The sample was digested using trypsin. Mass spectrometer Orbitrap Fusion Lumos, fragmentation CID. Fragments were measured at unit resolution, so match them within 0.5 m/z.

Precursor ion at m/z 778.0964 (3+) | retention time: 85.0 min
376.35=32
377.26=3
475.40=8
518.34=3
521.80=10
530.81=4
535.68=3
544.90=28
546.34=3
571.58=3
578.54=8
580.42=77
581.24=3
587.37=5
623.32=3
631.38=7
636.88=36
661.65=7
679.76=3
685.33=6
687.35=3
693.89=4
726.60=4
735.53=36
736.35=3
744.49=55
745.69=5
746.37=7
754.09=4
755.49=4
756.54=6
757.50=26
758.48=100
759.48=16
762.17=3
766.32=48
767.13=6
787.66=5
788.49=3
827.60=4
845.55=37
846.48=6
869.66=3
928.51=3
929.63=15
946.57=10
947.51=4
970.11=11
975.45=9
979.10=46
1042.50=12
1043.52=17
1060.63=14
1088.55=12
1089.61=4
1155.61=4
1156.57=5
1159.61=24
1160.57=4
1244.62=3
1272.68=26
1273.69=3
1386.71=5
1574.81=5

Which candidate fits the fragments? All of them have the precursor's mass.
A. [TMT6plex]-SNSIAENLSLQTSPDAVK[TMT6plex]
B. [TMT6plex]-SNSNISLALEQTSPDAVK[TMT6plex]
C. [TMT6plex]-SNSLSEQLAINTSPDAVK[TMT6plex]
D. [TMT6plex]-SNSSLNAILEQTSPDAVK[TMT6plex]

[TMT6plex]-SNSLSEQLAINTSPDAVK[TMT6plex], choice C. Per candidate, the matched b and y ions number 11 for A, 12 for B, 21 for C and 10 for D.

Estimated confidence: 99%
Fragment matches:
y1	376.35
y2	475.40
y3	546.34
y5	758.48
y6	845.55
y7	946.57
y8	1060.63
y8++	530.81
y9++	587.37
b3	518.34
b4	631.38
b7	975.45
b8	1088.55
b8++	544.90
b9	1159.61
b9++	580.42
b10	1272.68
b10++	636.88
b11	1386.71
b11++	693.89
b12++	744.49
b13	1574.81
b16++	929.63
b17++	979.10
y7-H2O	928.51
y8-H2O	1042.50
y8-NH3	1043.52
b12-H2O++	735.53
b17-H2O++	970.11
y1 iso1	377.26
y5 iso1	759.48
y6 iso1	846.48
b8 iso1	1089.61
b9 iso1	1160.57
b10 iso1	1273.69